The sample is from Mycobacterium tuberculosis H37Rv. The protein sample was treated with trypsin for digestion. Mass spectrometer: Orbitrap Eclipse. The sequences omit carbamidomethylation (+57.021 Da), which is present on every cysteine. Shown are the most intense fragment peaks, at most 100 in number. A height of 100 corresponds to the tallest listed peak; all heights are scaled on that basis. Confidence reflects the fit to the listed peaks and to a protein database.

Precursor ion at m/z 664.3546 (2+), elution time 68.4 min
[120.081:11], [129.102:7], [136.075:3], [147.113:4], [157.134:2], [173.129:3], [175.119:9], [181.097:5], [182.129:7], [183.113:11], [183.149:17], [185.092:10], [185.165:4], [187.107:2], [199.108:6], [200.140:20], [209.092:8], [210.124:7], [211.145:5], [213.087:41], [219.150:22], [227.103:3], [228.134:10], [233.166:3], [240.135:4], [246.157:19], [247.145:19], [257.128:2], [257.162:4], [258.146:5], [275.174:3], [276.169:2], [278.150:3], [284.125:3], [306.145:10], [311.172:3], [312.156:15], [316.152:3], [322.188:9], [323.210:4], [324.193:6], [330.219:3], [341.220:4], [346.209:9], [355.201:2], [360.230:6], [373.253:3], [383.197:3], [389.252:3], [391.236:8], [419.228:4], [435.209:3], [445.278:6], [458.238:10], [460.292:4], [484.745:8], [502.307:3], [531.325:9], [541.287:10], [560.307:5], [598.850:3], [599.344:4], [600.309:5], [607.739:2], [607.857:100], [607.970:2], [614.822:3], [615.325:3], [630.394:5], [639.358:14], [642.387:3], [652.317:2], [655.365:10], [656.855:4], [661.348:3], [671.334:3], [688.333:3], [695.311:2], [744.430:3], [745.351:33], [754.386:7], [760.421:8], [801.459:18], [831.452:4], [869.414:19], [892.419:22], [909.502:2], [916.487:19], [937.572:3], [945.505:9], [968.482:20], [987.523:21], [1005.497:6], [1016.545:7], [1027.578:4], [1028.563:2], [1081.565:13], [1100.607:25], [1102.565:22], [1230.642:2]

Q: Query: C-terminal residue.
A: R = arginine.

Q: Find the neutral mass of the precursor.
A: 1326.695 Da, which is the difference m/z − 1.00728 multiplied by 2.

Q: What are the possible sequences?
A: VFLVDDHEVVR 99%

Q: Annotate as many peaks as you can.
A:
- 175.12: y1+
- 373.25: y3+
- 639.36: y5+
- 754.39: y6+
- 869.41: y7+
- 435.21: y7++
- 968.48: y8+
- 484.75: y8++
- 1081.57: y9+
- 541.29: y9++
- 614.82: y10++
- 247.15: b2+
- 360.23: b3+
- 257.16: y2-NH3+
- 219.15: a2+
- 120.08: imm F
- 615.33: y10++ M+1
Probably co-isolated: QVLADGNVAALTR (2+), giving b2+ 228.13, y2+ 276.17, b3+ 341.22, y3+ 389.25, y4+ 460.29, y5+ 531.33, y6+ 630.39, y8+ 801.46, y9+ 916.49, y10+ 987.52, y11+ 1100.61